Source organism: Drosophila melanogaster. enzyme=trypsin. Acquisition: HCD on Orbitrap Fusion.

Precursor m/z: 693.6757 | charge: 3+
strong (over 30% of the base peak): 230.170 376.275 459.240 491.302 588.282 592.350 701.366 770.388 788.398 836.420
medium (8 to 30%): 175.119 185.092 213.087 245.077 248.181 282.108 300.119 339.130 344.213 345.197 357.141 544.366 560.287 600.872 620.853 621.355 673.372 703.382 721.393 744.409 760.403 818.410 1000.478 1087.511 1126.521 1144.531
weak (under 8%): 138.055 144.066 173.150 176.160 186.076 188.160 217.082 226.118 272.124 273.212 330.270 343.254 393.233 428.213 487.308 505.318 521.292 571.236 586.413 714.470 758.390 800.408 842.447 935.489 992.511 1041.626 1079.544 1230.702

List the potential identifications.
(tmt)-NDELSPDSGVDETDK(tmt)
Confidence: very high
Competing matches: none close

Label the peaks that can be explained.
b5 788.40; whole tag 230.17; y1 376.28; b3 588.28; b4 701.37; y5 836.42; y3 592.35; y2 491.30; b5-H2O 770.39; b2 459.24; y4 721.39; b9 1144.53; internal PD 213.09; b7 1000.48; a4 673.37; a5 760.40; internal SPD-H2O 282.11; internal SPD 300.12; y4-H2O 703.38; a3 560.29; y5-H2O 818.41; b9-H2O 1126.52; internal DE 245.08; b1 344.21; internal SP 185.09; b8 1087.51; internal PDSG 357.14; internal TD 217.08; internal PDSGVD 571.24; y6 935.49; y7 992.51; y8 1079.54; internal GVD 272.12

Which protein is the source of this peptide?
Glycogen-binding subunit 76A (Gbs-76A, Q9VVY3), residues 372 to 386.